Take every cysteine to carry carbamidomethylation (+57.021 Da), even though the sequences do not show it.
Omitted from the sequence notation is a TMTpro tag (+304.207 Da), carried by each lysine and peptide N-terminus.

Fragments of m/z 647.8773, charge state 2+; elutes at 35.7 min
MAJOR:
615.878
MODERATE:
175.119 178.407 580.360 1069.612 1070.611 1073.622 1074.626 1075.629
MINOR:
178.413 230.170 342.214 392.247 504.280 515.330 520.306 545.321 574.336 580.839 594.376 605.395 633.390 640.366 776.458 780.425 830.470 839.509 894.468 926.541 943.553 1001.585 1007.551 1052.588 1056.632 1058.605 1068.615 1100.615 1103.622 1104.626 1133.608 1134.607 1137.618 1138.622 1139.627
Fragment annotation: {"y1": 175.119, "b1": 392.247, "y4": 515.330, "b2": 520.306, "a3": 605.395, "p-CH4SO 2+": 615.878, "b3": 633.390, "b4": 780.425, "b5-CH4SO": 830.470, "y7-CH4SO": 839.509, "b5": 894.468, "b6-CH4SO": 943.553, "b6": 1007.551, "b7-CH4SO": 1056.632}
Proposed peptide: SQLM(ox)NLIR
Match confidence: 0.90
PTMs: oxidation on M4; Molecular formula: C49[13C]7H100N14[15N]2O16S; Mass error: +0.1 ppm; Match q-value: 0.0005; Protein match: Immediate early response 3-interacting protein 1 (IER3IP1, Q9Y5U9); Residues: 50-57; Precursor neutral mass: 1293.740 Da; Order not shown by the fragments: none

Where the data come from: Sample organism: Homo sapiens. Experimental condition: strain: HCT116; material: cell lysate; extract: soluble fraction after 48-58 °C heat gradient; multiplexed treatments: water control, O-acetyl-ADP-ribose, ADP-ribose, nicotinamide, NAD, AMP (1 mM each). Protease: trypsin. Peptides were fragmented with HCD and the spectra were recorded on Orbitrap Fusion Lumos.